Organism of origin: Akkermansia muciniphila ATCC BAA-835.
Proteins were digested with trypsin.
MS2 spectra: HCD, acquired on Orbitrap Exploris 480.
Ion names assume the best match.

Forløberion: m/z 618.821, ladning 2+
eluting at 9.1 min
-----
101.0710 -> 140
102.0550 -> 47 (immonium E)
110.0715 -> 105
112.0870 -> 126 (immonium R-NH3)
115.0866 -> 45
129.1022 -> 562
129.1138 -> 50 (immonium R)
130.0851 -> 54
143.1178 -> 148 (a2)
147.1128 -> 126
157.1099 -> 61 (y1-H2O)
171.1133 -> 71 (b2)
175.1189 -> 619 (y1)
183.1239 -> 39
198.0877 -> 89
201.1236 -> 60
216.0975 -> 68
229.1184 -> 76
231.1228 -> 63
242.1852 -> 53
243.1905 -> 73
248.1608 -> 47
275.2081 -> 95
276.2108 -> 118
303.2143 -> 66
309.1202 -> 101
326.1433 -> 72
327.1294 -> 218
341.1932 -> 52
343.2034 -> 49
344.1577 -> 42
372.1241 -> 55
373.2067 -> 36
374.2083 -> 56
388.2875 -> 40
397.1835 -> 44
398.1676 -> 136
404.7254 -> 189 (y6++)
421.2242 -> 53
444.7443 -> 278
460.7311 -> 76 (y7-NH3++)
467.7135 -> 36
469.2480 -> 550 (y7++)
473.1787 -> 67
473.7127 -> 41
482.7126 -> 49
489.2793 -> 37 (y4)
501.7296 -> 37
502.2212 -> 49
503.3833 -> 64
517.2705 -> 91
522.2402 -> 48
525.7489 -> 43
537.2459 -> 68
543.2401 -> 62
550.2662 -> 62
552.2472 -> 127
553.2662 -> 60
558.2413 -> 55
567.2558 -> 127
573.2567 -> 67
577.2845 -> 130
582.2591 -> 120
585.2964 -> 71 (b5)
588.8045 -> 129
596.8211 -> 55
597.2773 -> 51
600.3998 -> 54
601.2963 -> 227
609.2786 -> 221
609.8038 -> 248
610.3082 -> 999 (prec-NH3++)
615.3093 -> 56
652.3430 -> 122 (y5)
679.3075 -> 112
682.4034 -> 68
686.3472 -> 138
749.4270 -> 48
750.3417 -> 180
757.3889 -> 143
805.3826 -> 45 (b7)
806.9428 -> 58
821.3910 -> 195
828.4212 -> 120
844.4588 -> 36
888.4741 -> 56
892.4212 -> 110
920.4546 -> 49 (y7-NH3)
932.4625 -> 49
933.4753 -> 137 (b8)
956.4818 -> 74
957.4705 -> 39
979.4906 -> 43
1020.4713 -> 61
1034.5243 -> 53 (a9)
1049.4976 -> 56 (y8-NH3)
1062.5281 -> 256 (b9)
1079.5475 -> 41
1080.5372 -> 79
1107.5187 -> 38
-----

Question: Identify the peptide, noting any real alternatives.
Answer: GLEERYGKER
Confidence in the match: 0.99

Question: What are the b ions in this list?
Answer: b2, b5, b7, b8 and b9.

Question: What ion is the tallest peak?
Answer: m/z 610.3082 represents prec-NH3++, namely the whole peptide after loss of ammonia.

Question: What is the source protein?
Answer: DNA polymerase III subunit alpha (Amuc_0374, B2UNA1), residues 327 to 336.

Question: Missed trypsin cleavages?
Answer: The sequence shows 2: after R5 and K8.